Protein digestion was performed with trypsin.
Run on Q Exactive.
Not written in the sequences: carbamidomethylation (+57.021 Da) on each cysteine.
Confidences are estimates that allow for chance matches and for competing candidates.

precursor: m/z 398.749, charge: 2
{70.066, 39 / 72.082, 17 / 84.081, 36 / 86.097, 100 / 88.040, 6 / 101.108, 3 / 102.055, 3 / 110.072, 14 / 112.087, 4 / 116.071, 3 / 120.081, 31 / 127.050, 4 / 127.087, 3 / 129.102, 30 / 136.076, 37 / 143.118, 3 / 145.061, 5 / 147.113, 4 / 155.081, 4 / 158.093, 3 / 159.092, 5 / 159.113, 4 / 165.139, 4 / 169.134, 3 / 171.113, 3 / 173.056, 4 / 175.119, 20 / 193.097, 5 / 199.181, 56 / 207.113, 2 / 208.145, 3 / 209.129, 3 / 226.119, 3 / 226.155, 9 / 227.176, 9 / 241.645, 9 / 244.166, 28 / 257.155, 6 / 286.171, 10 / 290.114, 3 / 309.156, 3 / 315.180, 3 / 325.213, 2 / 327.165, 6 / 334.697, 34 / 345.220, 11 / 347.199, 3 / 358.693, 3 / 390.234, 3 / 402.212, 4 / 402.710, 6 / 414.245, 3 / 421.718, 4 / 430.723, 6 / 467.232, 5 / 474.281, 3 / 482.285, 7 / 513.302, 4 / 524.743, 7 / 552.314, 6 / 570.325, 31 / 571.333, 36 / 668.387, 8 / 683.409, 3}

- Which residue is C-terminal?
  It is lysine (K).

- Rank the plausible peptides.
  LLGPATPK
Estimated confidence: high, 99%

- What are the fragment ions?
  * 70.066 = imm. P
* 84.081 = imm. K-NH3
* 86.097 = imm. L/I
* 101.108 = imm. K
* 129.102 = y1-H2O
* 147.113 = y1
* 199.181 = a2
* 226.119 = int. GPA
* 226.155 = y2-H2O
* 227.176 = b2
* 244.166 = y2
* 257.155 = y5++
* 327.165 = int. GPAT
* 390.234 = prec-NH3++
* 513.302 = y5
* 552.314 = y6-H2O
* 570.325 = y6
* 683.409 = y7

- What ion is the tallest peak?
  The identity of the m/z 86.097 peak is imm. L/I: the immonium ion of leucine or isoleucine.